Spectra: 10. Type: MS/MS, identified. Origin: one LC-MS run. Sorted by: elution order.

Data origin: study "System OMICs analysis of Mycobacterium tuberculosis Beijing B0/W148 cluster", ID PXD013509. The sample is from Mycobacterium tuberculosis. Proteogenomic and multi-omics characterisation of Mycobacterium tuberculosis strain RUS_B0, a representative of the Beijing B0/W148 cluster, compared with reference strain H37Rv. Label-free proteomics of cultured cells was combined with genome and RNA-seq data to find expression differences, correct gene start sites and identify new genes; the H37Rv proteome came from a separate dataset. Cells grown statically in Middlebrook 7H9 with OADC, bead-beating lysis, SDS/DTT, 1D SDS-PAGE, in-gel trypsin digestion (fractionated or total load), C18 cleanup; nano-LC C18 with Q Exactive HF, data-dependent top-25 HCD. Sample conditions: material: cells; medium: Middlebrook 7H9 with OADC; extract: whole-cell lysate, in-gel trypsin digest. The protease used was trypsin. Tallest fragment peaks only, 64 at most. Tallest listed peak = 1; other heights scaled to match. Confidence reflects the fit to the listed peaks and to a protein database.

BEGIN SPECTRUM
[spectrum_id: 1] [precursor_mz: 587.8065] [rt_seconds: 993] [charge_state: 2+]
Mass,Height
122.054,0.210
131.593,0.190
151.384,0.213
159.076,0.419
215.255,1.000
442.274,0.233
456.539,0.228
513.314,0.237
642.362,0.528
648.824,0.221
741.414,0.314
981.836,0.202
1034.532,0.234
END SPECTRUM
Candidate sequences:
1) SASSTVEAPVAR (90%)
Peak annotations: b2 at 159.076 | y4 at 442.274 | y5 at 513.314 | y6 at 642.362 | y7 at 741.414

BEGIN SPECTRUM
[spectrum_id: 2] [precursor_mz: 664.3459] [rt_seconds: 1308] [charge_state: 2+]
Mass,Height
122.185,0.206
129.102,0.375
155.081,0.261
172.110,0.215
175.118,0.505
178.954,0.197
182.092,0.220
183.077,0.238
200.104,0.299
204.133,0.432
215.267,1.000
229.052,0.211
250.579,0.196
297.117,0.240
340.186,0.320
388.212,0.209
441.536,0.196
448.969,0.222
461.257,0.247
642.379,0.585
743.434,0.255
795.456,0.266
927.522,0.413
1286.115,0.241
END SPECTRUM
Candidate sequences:
1) QANSPSTPELVGK (90%)
Peak annotations: y1-H2O at 129.102 | a2 at 172.110 | b2-H2O at 182.092 | b2-NH3 at 183.077 | b2 at 200.104 | y2 at 204.133 | b3-NH3 at 297.117 | internal-PEL at 340.186 | y6 at 642.379 | y7 at 743.434 | y9 at 927.522

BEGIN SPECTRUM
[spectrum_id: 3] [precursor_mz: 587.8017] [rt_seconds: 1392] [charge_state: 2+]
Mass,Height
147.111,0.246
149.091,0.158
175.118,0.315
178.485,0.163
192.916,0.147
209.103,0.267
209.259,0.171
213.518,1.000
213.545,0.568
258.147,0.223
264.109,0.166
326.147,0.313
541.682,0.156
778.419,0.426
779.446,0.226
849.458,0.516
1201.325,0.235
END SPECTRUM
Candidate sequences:
1) STHAAAGGLFSR (90%)
Peak annotations: y1 at 175.118 | b3 at 326.147 | y8 at 778.419 | y9 at 849.458

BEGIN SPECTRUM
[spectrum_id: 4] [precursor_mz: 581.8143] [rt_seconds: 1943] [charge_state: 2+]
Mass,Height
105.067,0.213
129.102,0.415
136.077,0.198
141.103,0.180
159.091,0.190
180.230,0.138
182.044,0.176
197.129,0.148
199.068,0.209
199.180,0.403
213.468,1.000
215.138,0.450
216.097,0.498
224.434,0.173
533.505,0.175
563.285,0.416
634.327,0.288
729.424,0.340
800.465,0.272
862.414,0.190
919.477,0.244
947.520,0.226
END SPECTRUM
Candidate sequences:
1) SQFAGPISTVR (90%)
Peak annotations: b2-NH3 at 199.068 | b2 at 216.097 | y7 at 729.424 | y8 at 800.465 | y9 at 947.520

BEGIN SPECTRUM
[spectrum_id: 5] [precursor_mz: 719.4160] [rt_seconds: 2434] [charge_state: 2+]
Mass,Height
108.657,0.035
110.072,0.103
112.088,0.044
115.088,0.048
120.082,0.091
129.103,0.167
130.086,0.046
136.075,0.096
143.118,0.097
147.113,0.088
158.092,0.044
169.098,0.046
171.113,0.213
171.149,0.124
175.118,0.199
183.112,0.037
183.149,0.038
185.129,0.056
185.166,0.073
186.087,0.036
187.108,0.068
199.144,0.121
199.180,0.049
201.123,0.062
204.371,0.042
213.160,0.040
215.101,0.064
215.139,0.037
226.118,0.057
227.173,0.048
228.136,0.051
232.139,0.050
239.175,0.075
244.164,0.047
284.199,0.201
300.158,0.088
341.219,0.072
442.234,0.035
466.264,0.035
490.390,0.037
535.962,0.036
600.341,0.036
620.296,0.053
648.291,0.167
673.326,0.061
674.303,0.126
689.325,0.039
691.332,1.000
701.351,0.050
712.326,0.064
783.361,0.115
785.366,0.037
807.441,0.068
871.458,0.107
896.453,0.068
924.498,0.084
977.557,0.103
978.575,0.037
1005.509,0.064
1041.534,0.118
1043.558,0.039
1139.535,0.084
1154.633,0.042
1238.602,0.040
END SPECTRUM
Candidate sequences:
1) VAIIGLGGLGHM(ox)GVK (90%)
Peak annotations: imm(H) at 110.072 | y1-H2O at 129.103 | y1-NH3 at 130.086 | a2 at 143.118 | y1 at 147.113 | b2 at 171.113 | b3 at 284.199 | y9 at 871.458 | y11-CH4SO at 977.557 | y11 at 1041.534 | y12 at 1154.633

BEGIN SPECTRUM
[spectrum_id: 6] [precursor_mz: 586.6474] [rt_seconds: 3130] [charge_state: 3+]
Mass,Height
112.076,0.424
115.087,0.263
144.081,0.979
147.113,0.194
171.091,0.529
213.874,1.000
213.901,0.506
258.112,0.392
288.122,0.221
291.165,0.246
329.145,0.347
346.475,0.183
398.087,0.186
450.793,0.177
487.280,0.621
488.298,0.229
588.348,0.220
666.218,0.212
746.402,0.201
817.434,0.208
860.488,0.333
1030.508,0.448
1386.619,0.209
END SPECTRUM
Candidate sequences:
1) AADAVSEALLASATPVSGK (90%)
Peak annotations: a2 at 115.087 | y1 at 147.113 | b3 at 258.112 | y3 at 291.165 | b4 at 329.145 | y5 at 487.280 | y8 at 746.402 | y9 at 817.434

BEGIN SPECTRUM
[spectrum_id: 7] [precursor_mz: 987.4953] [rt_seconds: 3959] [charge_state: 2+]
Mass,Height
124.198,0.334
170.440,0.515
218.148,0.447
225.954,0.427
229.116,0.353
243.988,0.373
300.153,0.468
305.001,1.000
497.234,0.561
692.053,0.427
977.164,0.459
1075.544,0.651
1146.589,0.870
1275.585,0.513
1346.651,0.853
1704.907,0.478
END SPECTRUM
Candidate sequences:
1) ADLTGGLAEANLDMAELAAK (90%)
Peak annotations: y2 at 218.148 | internal-DL at 229.116 | b3 at 300.153 | b6-H2O at 497.234 | y10 at 1075.544 | y11 at 1146.589 | y13 at 1346.651

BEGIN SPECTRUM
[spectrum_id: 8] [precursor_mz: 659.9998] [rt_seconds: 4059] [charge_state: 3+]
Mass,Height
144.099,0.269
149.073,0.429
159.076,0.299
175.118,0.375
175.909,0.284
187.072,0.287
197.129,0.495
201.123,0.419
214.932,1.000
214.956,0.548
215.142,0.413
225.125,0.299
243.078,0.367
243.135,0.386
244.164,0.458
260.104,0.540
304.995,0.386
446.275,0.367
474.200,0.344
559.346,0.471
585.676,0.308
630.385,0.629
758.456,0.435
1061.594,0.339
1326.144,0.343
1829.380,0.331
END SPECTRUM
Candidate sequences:
1) GEGFDTAVIGDGTQALTAVR (90%)
Peak annotations: a2 at 159.076 | y1 at 175.118 | b2 at 187.072 | y4 at 446.275 | y5 at 559.346 | y6 at 630.385 | y7 at 758.456

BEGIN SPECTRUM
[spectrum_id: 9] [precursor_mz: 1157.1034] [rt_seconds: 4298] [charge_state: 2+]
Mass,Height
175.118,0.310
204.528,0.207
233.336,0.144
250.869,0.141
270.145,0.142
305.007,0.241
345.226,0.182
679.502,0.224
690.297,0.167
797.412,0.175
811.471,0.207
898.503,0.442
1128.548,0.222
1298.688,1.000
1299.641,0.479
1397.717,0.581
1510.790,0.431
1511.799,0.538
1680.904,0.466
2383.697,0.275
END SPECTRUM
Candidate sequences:
1) SSGNSSLGIIVGIDDSPAAQVAVR (90%)
Peak annotations: y1 at 175.118 | y3 at 345.226 | b8 at 690.297 | y8 at 811.471 | y9 at 898.503 | y11 at 1128.548 | y13 at 1298.688 | y14 at 1397.717 | y15 at 1510.790 | y15 iso1 at 1511.799 | y17 at 1680.904

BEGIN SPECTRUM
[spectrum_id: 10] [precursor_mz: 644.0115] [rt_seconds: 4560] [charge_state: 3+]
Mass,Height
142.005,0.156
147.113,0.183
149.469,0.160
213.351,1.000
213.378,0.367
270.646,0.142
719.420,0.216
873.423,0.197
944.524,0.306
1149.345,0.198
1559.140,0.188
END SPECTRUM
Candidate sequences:
1) LHPGSFYALPQSPQLFK (90%)
Peak annotations: y1 at 147.113 | y6 at 719.420 | b8 at 873.423 | y8 at 944.524